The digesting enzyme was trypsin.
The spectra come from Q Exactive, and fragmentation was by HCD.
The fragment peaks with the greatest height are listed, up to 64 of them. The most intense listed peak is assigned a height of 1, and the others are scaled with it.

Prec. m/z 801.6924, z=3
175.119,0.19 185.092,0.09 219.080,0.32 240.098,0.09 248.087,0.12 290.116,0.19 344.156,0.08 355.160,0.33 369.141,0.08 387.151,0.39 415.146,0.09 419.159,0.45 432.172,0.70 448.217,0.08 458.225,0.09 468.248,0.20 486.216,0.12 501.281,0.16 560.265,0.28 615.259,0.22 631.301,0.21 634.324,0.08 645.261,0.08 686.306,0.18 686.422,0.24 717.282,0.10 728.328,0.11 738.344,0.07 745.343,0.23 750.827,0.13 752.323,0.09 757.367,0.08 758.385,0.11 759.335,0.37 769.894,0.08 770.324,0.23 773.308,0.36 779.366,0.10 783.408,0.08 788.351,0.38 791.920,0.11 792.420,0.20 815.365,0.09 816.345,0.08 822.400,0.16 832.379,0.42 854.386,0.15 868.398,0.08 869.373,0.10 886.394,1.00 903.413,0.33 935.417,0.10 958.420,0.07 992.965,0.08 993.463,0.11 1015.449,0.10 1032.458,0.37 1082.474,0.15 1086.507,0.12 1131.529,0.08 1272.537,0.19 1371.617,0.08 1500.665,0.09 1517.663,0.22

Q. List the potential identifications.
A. AM(ox)AEPEQLPSSDVEASNAKPSND
Confidence in the match: very high

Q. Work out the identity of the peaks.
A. 248.087 (y2); 432.172 (y4); 560.265 (y5); 631.301 (y6); 745.343 (y7); 832.379 (y8); 903.413 (y9); 1032.458 (y10); 1131.529 (y11); 1517.663 (y15); 759.335 (y15++); 992.965 (y19++); 219.080 (b2); 290.116 (b3); 419.159 (b4); 645.261 (b6); 773.308 (b7); 886.394 (b8); 1272.537 (b12); 1371.617 (b13); 1500.665 (b14); 415.146 (y4-NH3); 728.328 (y7-NH3); 815.365 (y8-NH3); 615.259 (y12-NH3++); 750.827 (y15-NH3++); 935.417 (y18-H2O++); 355.160 (b4-CH4SO); 822.400 (b8-CH4SO); 868.398 (b8-H2O); 869.373 (b8-NH3); 185.092 (internal PS); 344.156 (internal ASNA); 387.151 (internal PSSD); 468.248 (internal PEQL); 486.216 (internal PSSDV); 993.463 (y19++ isotope)

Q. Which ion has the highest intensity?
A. It is b8 at m/z 886.394: the first 8 residues (AMAEPEQL), charge 1+.

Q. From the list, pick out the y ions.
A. y2, y4, y5, y6, y7, y8, y9, y10, y11, y15 and y19.